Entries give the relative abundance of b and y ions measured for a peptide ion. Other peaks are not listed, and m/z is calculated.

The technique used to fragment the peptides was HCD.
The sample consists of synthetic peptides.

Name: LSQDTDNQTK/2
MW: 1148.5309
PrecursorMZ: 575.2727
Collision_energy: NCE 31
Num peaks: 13
147.113 17 y1
201.123 30 b2
248.160 17 y2
353.672 3 y6^2+
444.209 5 b4
475.215 7 y8^2+
490.262 25 y4
518.731 10 y9^2+
605.289 24 y5
706.337 55 y6
821.364 100 y7
949.422 30 y8
1036.454 61 y9

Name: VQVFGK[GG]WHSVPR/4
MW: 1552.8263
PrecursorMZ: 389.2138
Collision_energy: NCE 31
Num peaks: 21
175.119 45 y1
186.124 8 y3^2+
228.134 62 b2
272.172 61 y2
298.169 19 y5^2+
327.203 10 b3
341.854 4 y7^3+
371.240 28 y3
391.209 51 y6^2+
409.884 8 y9^3+
442.907 4 y10^3+
458.272 79 y4
460.579 31 b11^3+
480.259 12 b7^2+
512.278 100 y7^2+
540.789 64 y8^2+
595.331 68 y5
614.323 65 y9^2+
663.857 6 y10^2+
781.410 54 y6
1023.548 4 y7

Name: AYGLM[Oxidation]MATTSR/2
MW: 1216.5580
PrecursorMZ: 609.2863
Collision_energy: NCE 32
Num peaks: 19
175.119 7 y1
235.108 37 b2
262.151 6 y2
292.129 71 b3
363.199 14 y3
405.213 7 b4
407.183 26 y7^2+
463.725 7 y8^2+
464.246 40 y4
492.236 4 y9^2+
535.283 64 y5
552.249 3 b5
573.768 15 y10^2+
666.324 100 y6
683.289 2 b6
754.326 1 b7
813.359 79 y7
926.443 9 y8
983.465 68 y9

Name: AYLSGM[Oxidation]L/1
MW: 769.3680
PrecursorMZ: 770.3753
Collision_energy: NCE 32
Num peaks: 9
235.108 100 b2
279.137 85 y2
336.159 45 y3
348.192 44 b3
423.191 45 y4
435.224 20 b4
492.245 13 b5
536.275 39 y5
639.281 15 b6

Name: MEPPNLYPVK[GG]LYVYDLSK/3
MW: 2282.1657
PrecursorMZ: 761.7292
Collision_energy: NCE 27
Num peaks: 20
147.113 3 y1
234.145 5 y2
261.090 31 b2
347.229 5 y3
462.256 4 y4
500.771 2 y8^2+
621.840 11 y9^2+
625.319 17 y5
682.323 5 b6
719.901 22 y11^2+
724.388 21 y6
801.432 5 y12^2+
845.386 10 b7
887.451 41 y7
914.996 2 y14^2+
963.522 12 y15^2+
1000.535 27 y8
1012.049 100 y16^2+
1242.673 6 y9
1438.794 10 y11

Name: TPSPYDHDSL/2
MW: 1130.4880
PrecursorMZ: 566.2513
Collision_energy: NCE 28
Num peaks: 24
110.071 4 H immonium
132.102 7 y1
199.108 59 b2
219.134 12 y2
286.140 24 b3
334.161 2 y3
375.159 1 y6^2+
399.674 5 b7^2+
423.685 36 y7^2+
457.188 30 b8^2+
467.201 35 y8^2+
471.220 13 y4
500.704 33 b9^2+
515.727 89 y9^2+
546.256 1 b5
586.247 13 y5
661.283 4 b6
749.310 16 y6
798.342 5 b7
846.363 100 y7
913.369 6 b8
933.395 71 y8
1000.401 3 b9
1030.448 8 y9

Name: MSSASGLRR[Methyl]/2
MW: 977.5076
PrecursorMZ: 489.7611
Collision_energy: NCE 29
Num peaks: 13
189.135 100 y1
219.080 41 b2
301.690 6 y5^2+
306.112 22 b3
337.209 10 y6^2+
380.725 40 y7^2+
424.241 67 y8^2+
458.320 9 y3
515.341 8 y4
602.373 38 y5
760.442 23 y7
790.388 69 b8
847.474 9 y8

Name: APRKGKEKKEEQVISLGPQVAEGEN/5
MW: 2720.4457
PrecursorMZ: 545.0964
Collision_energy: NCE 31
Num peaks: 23
133.061 74 y1
262.103 2 y2
319.125 3 y3
448.167 2 y4
470.600 2 b12^3+
503.623 10 b13^3+
519.205 4 y5
541.318 12 b14^3+
570.328 22 b15^3+
608.023 16 b16^3+
618.273 3 y6
627.030 100 b17^3+
659.381 7 b18^3+
702.067 53 b19^3+
705.397 3 b12^2+
735.090 11 b20^3+
754.931 10 b13^2+
758.769 3 b21^3+
811.473 10 b14^2+
854.989 10 b15^2+
911.531 12 b16^2+
940.042 18 b17^2+
1052.597 5 b19^2+